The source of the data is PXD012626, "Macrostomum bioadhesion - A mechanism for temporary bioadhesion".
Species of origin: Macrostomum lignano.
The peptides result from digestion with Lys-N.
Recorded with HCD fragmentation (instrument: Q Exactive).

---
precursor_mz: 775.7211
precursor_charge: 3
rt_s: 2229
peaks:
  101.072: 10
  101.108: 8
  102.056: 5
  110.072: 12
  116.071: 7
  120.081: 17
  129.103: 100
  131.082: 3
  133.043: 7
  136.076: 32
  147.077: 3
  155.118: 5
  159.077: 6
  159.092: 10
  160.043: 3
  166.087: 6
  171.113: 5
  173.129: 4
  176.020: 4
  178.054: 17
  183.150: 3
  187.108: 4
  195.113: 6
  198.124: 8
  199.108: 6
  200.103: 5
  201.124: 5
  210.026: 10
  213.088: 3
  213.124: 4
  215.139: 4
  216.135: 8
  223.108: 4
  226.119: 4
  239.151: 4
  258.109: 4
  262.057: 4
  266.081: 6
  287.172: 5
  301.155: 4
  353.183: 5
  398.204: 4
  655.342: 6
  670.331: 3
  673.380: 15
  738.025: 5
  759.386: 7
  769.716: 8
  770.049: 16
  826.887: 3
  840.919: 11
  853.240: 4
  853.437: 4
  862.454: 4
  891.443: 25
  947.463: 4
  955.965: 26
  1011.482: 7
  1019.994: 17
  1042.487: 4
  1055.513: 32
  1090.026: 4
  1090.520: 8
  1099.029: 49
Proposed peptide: KSAQETYNTQMVRDQARWL
Match probability: 0.90
Mods: none; Error: +3.6 ppm; Intensity explained: 54%; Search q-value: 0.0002; Precursor neutral mass: 2324.141 Da; Residues whose order the peaks leave open: N8-D14, Q15-L19
Peak identities: 101.072 (imm Q), 101.108 (a1+), 102.056 (imm E), 131.082 (SA-CO internal), 136.076 (imm Y), 159.077 (SA internal), 159.092 (imm W), 198.124 (b2-H2O+), 199.108 (b2-NH3+), 200.103 (AQ internal), 216.135 (b2+), 258.109 (QE internal), 287.172 (b3+), 398.204 (b4-NH3+), 673.380 (y5+), 759.386 (y12++), 769.716 (p-H2O+++), 770.049 (p-NH3+++), 826.887 (b14++), 840.919 (y13++), 891.443 (y14++), 955.965 (y15++), 1011.482 (y16-NH3++), 1019.994 (y16++), 1055.513 (y17++), 1090.026 (y18-H2O++), 1090.520 (y18-NH3++), 1099.029 (y18++)